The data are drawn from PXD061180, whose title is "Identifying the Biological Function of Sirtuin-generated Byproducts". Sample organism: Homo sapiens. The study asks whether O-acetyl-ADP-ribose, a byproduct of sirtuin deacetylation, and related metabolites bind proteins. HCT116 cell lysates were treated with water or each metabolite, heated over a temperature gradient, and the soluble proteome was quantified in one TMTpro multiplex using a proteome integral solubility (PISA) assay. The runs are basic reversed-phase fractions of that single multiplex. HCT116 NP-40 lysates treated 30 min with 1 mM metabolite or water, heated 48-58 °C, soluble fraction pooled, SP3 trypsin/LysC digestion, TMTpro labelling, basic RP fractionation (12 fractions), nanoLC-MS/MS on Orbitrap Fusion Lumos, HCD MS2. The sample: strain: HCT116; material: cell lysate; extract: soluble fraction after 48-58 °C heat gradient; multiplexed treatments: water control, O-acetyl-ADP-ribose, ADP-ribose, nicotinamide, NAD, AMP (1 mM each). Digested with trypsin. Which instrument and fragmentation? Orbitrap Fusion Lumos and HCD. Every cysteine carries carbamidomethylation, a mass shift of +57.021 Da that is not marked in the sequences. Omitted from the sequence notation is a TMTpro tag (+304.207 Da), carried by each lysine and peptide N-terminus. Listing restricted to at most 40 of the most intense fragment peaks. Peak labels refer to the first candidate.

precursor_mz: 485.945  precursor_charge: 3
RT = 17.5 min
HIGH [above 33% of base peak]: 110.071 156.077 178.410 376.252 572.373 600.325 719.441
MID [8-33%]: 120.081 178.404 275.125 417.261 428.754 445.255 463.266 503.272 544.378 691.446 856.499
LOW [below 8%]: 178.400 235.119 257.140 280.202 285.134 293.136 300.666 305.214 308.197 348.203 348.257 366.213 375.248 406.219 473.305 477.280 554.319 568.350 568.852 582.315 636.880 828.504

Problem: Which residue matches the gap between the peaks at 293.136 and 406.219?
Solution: The gap equals 113.083 and corresponds to leucine or isoleucine (L/I), which has a residue mass of 113.084.

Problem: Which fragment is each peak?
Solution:
- imm(H), 110.071
- y1, 156.077
- b1, 376.252
- b3, 572.373
- y5, 600.325
- b4, 719.441
- int HPPI, 445.255
- imm(F), 120.081
- y2-H2O, 275.125
- a4, 691.446
- y4, 503.272
- b5^2+, 428.754
- b5, 856.499
- a3, 544.378
- int PPI, 308.197
- y2, 293.136
- a5, 828.504
- int PIH, 348.203
- y5^2+, 300.666
- int HP, 235.119
- a1, 348.257
- b6^2+, 477.280
- tag ion, 305.214
- int FH-CO, 257.140
- int FH, 285.134
- b2, 473.305
- y3, 406.219

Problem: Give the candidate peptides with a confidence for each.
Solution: APVFHPPIHH (0.99)